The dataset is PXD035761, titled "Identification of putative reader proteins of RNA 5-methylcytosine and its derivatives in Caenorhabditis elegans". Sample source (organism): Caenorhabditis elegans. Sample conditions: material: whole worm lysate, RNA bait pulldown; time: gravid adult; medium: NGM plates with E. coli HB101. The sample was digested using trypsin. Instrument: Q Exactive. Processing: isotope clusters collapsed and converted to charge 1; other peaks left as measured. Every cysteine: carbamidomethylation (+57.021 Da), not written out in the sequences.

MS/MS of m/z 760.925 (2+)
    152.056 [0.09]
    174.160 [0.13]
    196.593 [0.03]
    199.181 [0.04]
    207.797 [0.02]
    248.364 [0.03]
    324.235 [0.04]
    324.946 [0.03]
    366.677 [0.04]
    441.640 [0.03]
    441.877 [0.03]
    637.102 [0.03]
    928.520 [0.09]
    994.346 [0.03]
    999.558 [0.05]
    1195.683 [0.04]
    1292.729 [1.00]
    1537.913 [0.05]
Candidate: EVPPVAPINTLQSR, 90%
Modified residues: none; Molecular formula: C67H113N19O21; Theoretical neutral mass: 1519.8358 Da; Cleavages seen: 4 of 13; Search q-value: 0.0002; Protein's organism: Caenorhabditis elegans; Precursor neutral mass: 1519.835 Da; Order not fixed by the main ion series: E1-V2, P4-V5, P7-R14
Labelled peaks: 928.52: y8; 999.56: y9; 1195.68: y11; 1292.73: y12